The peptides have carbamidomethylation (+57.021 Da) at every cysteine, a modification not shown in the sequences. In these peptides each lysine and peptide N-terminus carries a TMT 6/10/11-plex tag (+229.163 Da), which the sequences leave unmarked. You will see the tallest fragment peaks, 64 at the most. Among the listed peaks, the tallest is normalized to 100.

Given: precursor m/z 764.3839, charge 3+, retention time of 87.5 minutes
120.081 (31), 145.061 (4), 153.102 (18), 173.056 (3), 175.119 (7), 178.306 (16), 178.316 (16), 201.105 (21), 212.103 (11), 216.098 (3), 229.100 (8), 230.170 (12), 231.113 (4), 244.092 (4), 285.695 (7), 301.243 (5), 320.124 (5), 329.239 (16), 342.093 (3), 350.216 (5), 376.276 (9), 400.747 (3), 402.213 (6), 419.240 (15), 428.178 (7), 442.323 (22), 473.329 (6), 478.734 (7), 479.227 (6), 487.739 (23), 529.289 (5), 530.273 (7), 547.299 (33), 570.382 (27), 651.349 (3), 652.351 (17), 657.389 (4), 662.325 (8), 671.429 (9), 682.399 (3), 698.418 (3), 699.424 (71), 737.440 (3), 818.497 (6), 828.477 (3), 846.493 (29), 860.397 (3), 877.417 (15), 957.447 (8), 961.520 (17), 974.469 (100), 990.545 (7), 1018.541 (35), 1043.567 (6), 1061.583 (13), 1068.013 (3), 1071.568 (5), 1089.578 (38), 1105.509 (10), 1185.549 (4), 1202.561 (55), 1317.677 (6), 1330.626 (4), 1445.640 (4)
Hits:
#1 VLQEFN(deam)GAPMPNTDQPFR	99%
Modifications: deamidation on N6
Calculated monoisotopic mass: 2290.1255 Da
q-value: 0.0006
Order taken from the database: N12-T13, P16-F17
Matched peaks: 120.08 (immonium F) | 145.06 (int. N(deam)G-28) | 173.06 (int. N(deam)G) | 175.12 (y1) | 201.11 (int. PM-28) | 212.10 (int. PN) | 216.10 (int. NT) | 229.10 (int. PM) | 230.17 (cleaved tag) | 244.09 (int. DQ) | 301.24 (a1) | 320.12 (int. FN(deam)G) | 329.24 (b1) | 402.21 (y3-17) | 419.24 (y3) | 428.18 (int. PNTD) | 442.32 (b2) | 478.73 (y8-18^2) | 479.23 (y8-17^2) | 487.74 (y8^2) | 529.29 (y4-18) | 530.27 (y4-17) | 547.30 (y4) | 570.38 (b3) | 662.33 (y5) | 671.43 (a4) | 682.40 (b4-17) | 699.42 (b4) | 818.50 (a5) | 828.48 (b5-18) | 846.49 (b5) | 860.40 (y7-17) | 877.42 (y7) | 957.45 (y8-17) | 961.52 (b6) | 974.47 (y8) | 990.55 (a7) | 1018.54 (b7) | 1061.58 (a8) | 1071.57 (b8-18) | 1089.58 (b8) | 1105.51 (y9) | 1202.56 (y10) | 1317.68 (b10) | 1330.63 (y12) | 1445.64 (y13)

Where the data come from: Sample from Arabidopsis thaliana. The study asks how the phytochromobilin synthase gene HY2 takes part in the salt stress response of Arabidopsis. Seedlings of wild type (Col-4) and the hy2 mutant were treated with 200 mM NaCl or water (mock) for 5 h. Proteins were compared by TMT6-labelled quantitative proteomics with peptide pre-fractionation. Recorded for this sample: strain: Col-4; material: seedlings; genotype: wild type; medium: half-strength Murashige and Skoog, 1% sucrose, agar; fraction: 5. The enzyme used for digestion was trypsin. Instrument: Orbitrap Fusion Lumos, HCD.